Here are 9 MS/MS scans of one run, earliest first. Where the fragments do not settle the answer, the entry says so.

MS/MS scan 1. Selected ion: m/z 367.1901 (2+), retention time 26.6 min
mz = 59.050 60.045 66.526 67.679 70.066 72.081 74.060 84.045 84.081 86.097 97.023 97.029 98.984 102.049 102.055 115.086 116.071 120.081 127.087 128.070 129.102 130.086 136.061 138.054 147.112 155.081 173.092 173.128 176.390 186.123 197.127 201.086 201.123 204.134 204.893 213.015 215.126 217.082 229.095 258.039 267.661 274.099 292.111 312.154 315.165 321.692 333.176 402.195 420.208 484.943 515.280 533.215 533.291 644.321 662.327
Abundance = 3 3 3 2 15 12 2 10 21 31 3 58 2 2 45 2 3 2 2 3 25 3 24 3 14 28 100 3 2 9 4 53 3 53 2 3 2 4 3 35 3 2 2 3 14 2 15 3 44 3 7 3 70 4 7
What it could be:
1. AELSEGK (confidence 95%)
Modifications: none
Theoretical neutral mass: 732.3654 Da
Explained intensity: 69%
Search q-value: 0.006
Ion assignments: 60.045 imm(S), 84.045 imm(E-H2O), 84.081 imm(K-NH3), 86.097 imm(L/I), 102.055 imm(E), 129.102 y(1)-H2O, 130.086 y(1)-NH3, 147.112 y(1), 173.092 a(2), 173.128 internal-LS-CO, 186.123 y(2)-H2O, 201.086 b(2), 201.123 internal-LS, 204.134 y(2), 217.082 internal-SE, 315.165 y(3)-H2O, 333.176 y(3), 402.195 y(4)-H2O, 420.208 y(4), 515.280 y(5)-H2O, 533.291 y(5), 644.321 y(6)-H2O, 662.327 y(6)

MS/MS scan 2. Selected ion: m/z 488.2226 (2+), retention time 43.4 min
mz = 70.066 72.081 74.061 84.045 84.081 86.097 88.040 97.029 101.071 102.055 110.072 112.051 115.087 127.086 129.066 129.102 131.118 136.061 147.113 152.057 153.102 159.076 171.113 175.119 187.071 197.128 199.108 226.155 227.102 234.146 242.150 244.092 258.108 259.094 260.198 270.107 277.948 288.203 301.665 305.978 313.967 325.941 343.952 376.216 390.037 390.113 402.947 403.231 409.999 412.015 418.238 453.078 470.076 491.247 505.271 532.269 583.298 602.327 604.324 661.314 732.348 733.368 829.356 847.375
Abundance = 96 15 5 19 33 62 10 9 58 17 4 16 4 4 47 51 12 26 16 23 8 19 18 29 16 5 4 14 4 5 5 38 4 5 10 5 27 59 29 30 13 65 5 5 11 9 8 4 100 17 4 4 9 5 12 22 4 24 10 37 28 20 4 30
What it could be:
1. EGGAEGSPGSK (confidence 80%)
Ion assignments: 70.066 imm(P), 84.045 imm(E-H2O), 84.081 imm(K-NH3), 102.055 a(1), 129.102 y(1)-H2O, 147.113 y(1), 159.076 a(2), 187.071 b(2), 234.146 y(2), 244.092 b(3), 258.108 internal-GAE, 532.269 y(6), 661.314 y(7), 732.348 y(8), 829.356 y(10)-NH3

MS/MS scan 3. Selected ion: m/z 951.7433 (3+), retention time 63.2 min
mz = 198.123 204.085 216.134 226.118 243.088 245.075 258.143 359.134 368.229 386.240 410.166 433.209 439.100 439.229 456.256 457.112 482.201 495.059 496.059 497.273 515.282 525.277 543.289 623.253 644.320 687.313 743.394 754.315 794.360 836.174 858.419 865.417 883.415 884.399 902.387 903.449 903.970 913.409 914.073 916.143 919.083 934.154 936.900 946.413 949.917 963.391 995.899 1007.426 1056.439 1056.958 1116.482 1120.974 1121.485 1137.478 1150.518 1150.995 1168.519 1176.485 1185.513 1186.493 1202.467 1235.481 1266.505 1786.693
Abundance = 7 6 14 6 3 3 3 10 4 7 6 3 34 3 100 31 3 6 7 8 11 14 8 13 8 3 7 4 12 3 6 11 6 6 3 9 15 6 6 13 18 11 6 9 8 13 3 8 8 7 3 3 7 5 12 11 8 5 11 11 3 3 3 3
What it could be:
1. LGSKEEVDEDRDVDESSPQDS[Phospho]PPSR (confidence 99%)
Modifications: phosphorylation on S21
Theoretical neutral mass: 2852.1985 Da
Explained intensity: 52%
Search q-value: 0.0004
Ion assignments: 198.123 internal-PQ-CO, 216.134 internal-SK, 226.118 internal-PQ, 245.075 internal-DE, 258.143 b(3), 368.229 b(4)-H2O, 386.240 b(4), 433.209 y(8)-H3PO4²⁺, 439.229 y(4)-NH3, 456.256 y(4), 482.201 y(8)²⁺, 497.273 b(5)-H2O, 515.282 b(5), 525.277 y(5)-H3PO4, 623.253 y(5), 644.320 b(6), 687.313 b(12)²⁺, 743.394 b(7), 794.360 b(14)²⁺, 858.419 b(8), 865.417 y(8)-H3PO4, 902.387 b(16)²⁺, 919.083 parent-H3PO4³⁺, 936.900 b(17)-H2O²⁺, 963.391 y(8), 1120.974 y(20)-H3PO4²⁺, 1121.485 y(20)-H3PO4²⁺ M+1, 1168.519 y(11)-H3PO4, 1185.513 y(21)-H3PO4²⁺, 1266.505 y(11)

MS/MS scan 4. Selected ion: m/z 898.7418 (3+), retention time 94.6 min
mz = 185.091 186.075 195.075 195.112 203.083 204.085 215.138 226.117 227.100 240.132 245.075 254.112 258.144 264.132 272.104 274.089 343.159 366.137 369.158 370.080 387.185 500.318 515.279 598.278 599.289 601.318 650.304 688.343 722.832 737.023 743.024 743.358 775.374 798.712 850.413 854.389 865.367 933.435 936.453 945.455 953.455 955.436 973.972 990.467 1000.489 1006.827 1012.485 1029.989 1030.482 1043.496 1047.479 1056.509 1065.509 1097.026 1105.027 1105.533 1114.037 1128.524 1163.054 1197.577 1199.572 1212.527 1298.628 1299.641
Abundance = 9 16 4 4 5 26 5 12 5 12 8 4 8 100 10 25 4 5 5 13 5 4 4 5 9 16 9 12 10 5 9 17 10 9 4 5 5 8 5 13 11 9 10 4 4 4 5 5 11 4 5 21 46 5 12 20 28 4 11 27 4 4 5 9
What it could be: no reliable match

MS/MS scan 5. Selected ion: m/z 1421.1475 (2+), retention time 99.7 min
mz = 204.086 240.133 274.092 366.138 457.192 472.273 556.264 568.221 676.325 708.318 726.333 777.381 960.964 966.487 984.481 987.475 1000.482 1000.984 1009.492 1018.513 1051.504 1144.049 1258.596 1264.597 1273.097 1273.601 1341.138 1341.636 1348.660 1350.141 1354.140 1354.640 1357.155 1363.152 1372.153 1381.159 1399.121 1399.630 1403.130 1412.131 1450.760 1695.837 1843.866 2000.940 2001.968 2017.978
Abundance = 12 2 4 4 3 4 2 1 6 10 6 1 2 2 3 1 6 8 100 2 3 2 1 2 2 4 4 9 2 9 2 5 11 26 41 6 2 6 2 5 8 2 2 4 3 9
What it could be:
1. TPEEVST[Phospho]PPEEDRLYLQTPTSSER (confidence 80%)
2. TPEEVS[Phospho]TPPEEDRLYLQTPTSSER (confidence 10%)
Ion assignments for the first candidate: 457.192 b(4), 556.264 b(5), 568.221 internal-PPEED, 676.325 y(6), 726.333 b(7)-H3PO4, 960.964 y(16)²⁺, 1000.482 y(17)-H2O²⁺, 1000.984 y(17)-NH3²⁺, 1009.492 y(17)²⁺, 1018.513 y(9), 1273.097 y(22)-H3PO4²⁺, 1273.601 y(22)-H3PO4²⁺ M+1, 1372.153 parent-H3PO4²⁺, 1412.131 parent-H2O²⁺, 1450.760 y(12), 2000.940 y(17)-NH3, 2017.978 y(17)

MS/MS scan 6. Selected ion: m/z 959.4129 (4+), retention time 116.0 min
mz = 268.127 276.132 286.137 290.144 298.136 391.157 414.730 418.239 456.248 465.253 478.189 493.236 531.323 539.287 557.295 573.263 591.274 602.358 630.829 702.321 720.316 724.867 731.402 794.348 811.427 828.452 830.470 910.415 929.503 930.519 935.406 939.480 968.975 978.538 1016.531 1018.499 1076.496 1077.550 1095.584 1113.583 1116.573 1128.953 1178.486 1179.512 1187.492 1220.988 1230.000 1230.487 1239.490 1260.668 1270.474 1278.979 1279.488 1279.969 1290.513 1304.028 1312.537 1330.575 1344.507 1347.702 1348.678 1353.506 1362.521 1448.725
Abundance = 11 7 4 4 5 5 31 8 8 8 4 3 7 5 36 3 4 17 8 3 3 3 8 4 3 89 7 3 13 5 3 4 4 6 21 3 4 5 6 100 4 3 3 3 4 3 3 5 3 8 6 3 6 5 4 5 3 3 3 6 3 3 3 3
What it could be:
1. GFADSLEQTNHEKDSES[Phospho]SNDDTSFPSTPEAIKDR (confidence 30%)
2. GFADSLEQTNHEKDSESS[Phospho]NDDTSFPSTPEAIKDR (confidence 30%)
3. GFADSLEQTNHEKDS[Phospho]ESSNDDTSFPSTPEAIKDR (confidence 25%)
4. GFADSLEQT[Phospho]NHEKDSESSNDDTSFPSTPEAIKDR (confidence 10%)
Ion assignments for the first candidate: 268.127 internal-PST-H2O, 276.132 b(3), 286.137 internal-PST, 290.144 y(2), 298.136 internal-PEA, 391.157 b(4), 414.730 y(7)²⁺, 418.239 y(3), 456.248 y(8)-H2O²⁺, 465.253 y(8)²⁺, 478.189 b(5), 531.323 y(4), 557.295 y(10)²⁺, 573.263 b(6)-H2O, 591.274 b(6), 602.358 y(5), 630.829 y(11)²⁺, 720.316 b(7), 724.867 y(13)²⁺, 731.402 y(6), 811.427 y(7)-NH3, 828.452 y(7), 929.503 y(8), 1016.531 y(9), 1113.583 y(10), 1278.979 b(23)-H2O²⁺, 1279.488 b(23)-H2O²⁺ M+1, 1312.537 b(12)-NH3, 1448.725 y(13)

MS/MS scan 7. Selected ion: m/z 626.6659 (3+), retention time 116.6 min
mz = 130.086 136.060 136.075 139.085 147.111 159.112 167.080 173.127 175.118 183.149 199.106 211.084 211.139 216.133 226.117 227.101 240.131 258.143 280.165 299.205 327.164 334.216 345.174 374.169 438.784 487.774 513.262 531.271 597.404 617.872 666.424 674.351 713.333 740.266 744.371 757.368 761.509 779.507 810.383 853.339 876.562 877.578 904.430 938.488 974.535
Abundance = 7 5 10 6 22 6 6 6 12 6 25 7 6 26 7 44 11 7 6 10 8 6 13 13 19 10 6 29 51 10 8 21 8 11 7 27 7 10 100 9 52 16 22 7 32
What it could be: no reliable match

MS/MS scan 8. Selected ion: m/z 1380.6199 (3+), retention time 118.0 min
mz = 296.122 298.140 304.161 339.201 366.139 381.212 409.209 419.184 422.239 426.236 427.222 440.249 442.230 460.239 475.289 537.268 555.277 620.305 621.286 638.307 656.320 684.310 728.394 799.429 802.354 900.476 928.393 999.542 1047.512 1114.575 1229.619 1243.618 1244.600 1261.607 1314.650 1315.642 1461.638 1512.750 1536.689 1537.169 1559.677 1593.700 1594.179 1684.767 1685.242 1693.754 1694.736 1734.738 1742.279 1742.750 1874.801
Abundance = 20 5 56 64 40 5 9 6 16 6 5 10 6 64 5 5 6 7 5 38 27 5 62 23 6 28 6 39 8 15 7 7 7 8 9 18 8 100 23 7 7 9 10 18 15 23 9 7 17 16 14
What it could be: not identified

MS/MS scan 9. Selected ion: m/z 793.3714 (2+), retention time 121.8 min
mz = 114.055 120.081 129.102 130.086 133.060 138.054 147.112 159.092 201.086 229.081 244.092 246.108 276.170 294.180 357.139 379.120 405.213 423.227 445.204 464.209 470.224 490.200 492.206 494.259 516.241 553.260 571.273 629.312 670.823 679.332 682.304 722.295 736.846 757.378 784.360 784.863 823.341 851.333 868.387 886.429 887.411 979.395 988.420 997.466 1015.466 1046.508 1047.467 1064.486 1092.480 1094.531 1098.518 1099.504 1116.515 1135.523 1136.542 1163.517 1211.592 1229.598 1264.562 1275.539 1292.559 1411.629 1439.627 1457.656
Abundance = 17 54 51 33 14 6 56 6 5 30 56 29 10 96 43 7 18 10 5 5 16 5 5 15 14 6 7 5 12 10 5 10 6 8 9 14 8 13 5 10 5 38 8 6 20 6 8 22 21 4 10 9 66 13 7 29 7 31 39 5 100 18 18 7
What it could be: no confident match

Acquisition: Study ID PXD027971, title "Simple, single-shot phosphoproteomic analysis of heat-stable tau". Species listed for the study: Macaca mulatta and Rattus norvegicus. enzyme=trypsin. MS used: Q Exactive.